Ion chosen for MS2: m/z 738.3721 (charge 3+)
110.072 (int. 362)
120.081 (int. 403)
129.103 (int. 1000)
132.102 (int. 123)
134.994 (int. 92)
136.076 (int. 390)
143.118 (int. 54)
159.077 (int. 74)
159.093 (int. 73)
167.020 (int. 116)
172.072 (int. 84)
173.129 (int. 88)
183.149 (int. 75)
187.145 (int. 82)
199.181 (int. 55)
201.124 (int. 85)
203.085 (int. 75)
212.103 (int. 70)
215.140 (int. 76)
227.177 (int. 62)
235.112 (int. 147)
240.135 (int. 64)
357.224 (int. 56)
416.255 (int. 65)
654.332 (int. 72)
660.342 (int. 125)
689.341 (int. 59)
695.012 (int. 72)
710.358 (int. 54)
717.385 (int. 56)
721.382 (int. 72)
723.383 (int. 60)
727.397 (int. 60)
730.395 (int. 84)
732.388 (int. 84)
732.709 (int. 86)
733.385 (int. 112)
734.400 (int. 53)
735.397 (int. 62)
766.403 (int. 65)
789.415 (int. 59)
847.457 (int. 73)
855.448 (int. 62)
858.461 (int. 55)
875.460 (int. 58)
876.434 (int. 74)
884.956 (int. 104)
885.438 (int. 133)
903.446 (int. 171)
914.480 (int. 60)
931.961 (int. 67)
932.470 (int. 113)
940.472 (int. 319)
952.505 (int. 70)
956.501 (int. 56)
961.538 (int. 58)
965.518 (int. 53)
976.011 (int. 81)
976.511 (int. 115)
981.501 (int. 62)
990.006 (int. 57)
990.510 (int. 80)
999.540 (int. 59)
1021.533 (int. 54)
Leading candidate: GNNTVRFNPNFYRNGKVCL
Probability: 90%
Also possible: nothing close
Formula: C97H149N31O27S; Theoretical neutral mass: 2212.0960 Da; Bond coverage: 6 of 18; From protein: Ubiquitin-conjugating enzyme E2 Z (UBE2Z, Q9H832); Species: Homo sapiens
Identified fragments:
ion	m/z
y1+ +L	132.102
y2+ +C	235.112
y8+	952.505
y17++	1021.533
b2+ +GN	172.072
b8+	903.446
b16++	940.472
b17++ +V	990.006
b8-H2O+	885.438
b16-NH3++	931.961
b17-NH3++	981.501
internal-TVR	357.224
imm. F	120.081
imm. Y	136.076
b16-NH3++ M+1	932.470
b17++ M+1	990.510

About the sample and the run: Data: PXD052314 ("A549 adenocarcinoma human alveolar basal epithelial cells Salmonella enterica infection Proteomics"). Organisms in this study: Escherichia coli and Homo sapiens. Conditions of this sample: strain: A549; material: cells. Protease digestion: not performed. Instrument: Orbitrap Exploris 480; fragmentation: HCD.